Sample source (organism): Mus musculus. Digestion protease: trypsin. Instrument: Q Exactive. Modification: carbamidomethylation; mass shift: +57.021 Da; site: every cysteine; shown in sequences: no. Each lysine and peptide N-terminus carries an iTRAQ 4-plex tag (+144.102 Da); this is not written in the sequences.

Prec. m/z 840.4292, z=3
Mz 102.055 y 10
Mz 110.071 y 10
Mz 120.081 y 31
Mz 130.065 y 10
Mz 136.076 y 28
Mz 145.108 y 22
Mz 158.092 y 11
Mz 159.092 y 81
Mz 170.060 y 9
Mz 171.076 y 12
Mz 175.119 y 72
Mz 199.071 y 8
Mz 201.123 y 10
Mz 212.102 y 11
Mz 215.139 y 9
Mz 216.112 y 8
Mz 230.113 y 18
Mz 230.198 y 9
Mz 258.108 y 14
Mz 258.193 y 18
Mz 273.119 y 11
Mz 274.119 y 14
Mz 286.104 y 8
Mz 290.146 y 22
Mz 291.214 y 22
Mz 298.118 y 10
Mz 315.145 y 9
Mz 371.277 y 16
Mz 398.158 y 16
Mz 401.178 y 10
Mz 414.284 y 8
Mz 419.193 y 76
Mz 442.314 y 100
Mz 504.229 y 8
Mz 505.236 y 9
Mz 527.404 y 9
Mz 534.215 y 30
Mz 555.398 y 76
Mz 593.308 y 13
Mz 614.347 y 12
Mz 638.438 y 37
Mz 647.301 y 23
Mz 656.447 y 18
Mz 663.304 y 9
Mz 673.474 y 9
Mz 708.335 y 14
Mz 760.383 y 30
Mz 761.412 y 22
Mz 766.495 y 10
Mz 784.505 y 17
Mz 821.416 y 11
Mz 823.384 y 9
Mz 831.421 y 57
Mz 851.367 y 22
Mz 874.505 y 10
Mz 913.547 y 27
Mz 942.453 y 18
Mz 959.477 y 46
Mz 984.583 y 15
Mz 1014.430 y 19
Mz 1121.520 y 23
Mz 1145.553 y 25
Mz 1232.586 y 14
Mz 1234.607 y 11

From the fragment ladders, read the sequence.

Precursor: m/z 840.4292; charge: 3+; neutral mass: 2518.266 Da.

y series | from C-terminus | start H2O + H+ (19.018):
y1 175.119: +156.101 = R
y2 290.146: +115.027 = D
y3 419.193: +129.047 = E
y4 534.215: +115.022 = D
y5 647.301: +113.086 = L/I
y6 760.383: +113.082 = L/I
y7 831.421: +71.038 = A
y8 959.477: +128.056 = Q
y9 1145.553: +186.076 = W
y10 1232.586: +87.033 = S
Taking the last y ion from MH+ leaves 1286.69 = an unassigned stretch

b ions read from the N-terminal end; the starting point is a proton (1.007):
b1 258.193: +257.186 = L/I with the terminal +144.10
b2 371.277: +113.084 = L/I
b3 442.314: +71.037 = A
b4 555.398: +113.084 = L/I
b5 656.447: +101.049 = T
b6 784.505: +128.058 = Q
b7 913.547: +129.042 = E
b8 984.583: +71.036 = A

Given the precursor mass, the b ion at 984.583 and the y ion at 1232.586 break bonds that are 303.11 apart: an unassigned stretch

Combined: LLALTQEA[303.11]SWQALLDEDR. These steps give only the mass of each gap. Any L could be I.

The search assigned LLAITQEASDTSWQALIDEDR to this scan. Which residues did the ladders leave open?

SDT weighs 303.107, for the gap of 303.11.
Whole peptide: calculated 2518.267 Da, measured 2518.266.

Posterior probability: 99%
Peaks accounted for: 102.055 E immonium, 145.108 tag ion, 158.092 y1-NH3+, 159.092 W immonium, 175.119 y1+, 212.102 int TQ-H2O, 215.139 int IT, 230.113 int TQ, 230.198 a1+, 258.108 int QE, 258.193 b1+, 273.119 y2-NH3+, 274.119 int SW, 290.146 y2+, 315.145 y5-H2O++, 371.277 b2+, 401.178 y3-H2O+, 419.193 y3+, 442.314 b3+, 527.404 a4+, 534.215 y4+, 555.398 b4+, 638.438 b5-H2O+, 647.301 y5+, 656.447 b5+, 760.383 y6+, 766.495 b6-H2O+, 784.505 b6+, 831.421 y7+, 913.547 b7+, 942.453 y8-NH3+, 959.477 y8+, 984.583 b8+, 1145.553 y9+, 1232.586 y10+